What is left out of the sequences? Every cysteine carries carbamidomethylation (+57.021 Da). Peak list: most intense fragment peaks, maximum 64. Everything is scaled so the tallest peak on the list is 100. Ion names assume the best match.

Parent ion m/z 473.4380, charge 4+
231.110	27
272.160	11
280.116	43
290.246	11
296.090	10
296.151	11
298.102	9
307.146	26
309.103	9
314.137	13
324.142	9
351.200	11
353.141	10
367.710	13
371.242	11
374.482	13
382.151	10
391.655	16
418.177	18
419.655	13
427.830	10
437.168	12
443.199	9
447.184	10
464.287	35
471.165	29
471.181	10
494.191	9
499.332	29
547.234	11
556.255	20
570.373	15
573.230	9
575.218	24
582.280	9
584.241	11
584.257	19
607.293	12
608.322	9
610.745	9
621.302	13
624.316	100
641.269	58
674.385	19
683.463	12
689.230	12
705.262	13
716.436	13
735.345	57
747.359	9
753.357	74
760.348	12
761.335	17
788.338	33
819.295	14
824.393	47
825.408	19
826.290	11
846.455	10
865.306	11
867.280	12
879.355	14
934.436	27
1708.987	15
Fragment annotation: 231.11 is b3 2+, 296.15 is a2, 307.15 is y2, 324.14 is b2, 353.14 is b5 2+, 418.18 is y3-NH3, 443.20 is b3-H2O, 575.22 is b8 2+, 582.28 is y4, 705.26 is b5, 865.31 is b6, 879.36 is y6
Sequence: HWHEDCFHCFQCK (prob. 90%)
Mods: only the fixed ones; Elemental formula: C82H107N25O22S3; Theoretical neutral mass: 1889.7185 Da; Backbone bonds with an ion: 8 of 12; Residues whose order the peaks leave open: H1-W2, E4-D5, F10-Q11, C12-K13

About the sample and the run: The sample: extract: PBS wash with protease inhibitors. The digest was prepared with trypsin. The measurements were made on timsTOF Pro.